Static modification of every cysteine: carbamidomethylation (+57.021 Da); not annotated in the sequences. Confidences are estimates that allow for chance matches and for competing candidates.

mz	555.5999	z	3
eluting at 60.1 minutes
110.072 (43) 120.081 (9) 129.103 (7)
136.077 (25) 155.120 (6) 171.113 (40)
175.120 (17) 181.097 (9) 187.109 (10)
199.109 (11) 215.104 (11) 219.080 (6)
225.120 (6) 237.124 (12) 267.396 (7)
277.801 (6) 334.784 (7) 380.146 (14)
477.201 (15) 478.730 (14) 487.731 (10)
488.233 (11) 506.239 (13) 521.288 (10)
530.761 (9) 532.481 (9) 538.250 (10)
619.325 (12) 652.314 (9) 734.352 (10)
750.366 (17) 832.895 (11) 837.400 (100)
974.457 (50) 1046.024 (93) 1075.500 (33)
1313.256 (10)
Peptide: PTYDITHSMLEAMR
Confidence: 99%
Modifications: none; Molecular formula: C71H113N19O23S2; Error: +4.8 ppm; Protein's organism: Homo sapiens; Measured neutral mass: 1663.778 Da
Peak assignments: 110.072 [immonium H], 136.077 [immonium Y], 171.113 [a2], 175.120 [y1], 181.097 [b2-H2O], 199.109 [b2], 219.080 [SM internal], 380.146 [TYD internal], 477.201 [b4], 478.730 [y8-H2O++], 487.731 [y8++], 488.233 [y4-H2O], 506.239 [y4], 538.250 [y9++], 619.325 [y5], 652.314 [y11++], 750.366 [y6], 832.895 [precursor++], 837.400 [y7], 974.457 [y8], 1075.500 [y9]

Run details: Species: Homo sapiens. How were the ions fragmented? By HCD.